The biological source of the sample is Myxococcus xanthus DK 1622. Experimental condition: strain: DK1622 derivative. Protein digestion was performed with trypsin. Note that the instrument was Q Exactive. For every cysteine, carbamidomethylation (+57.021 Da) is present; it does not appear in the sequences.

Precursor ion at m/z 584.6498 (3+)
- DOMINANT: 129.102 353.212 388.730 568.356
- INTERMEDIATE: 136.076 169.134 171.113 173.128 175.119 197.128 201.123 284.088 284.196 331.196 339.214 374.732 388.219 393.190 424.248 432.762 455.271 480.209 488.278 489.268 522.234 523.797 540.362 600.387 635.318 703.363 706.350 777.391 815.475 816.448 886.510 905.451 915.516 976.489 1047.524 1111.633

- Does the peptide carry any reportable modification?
  None.

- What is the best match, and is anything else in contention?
  1) GRLGAIHAAQAALESMR (very high, 99%)

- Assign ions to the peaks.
  175.12 y1+, 353.21 b7++, 388.73 b8++, 393.19 y3+, 424.25 b9++, 455.27 b5+, 488.28 b10++, 522.23 y4+, 523.80 b11++, 540.36 a6+, 568.36 b6+, 635.32 y5+, 706.35 y6+, 777.39 y7+, 905.45 y8+, 976.49 y9+, 1047.52 y10+
Likely also present: IGIASQALGIAR [z=2] - 171.11 b2+, 284.20 b3+, 600.39 y6+, 815.48 y8+, 886.51 y9+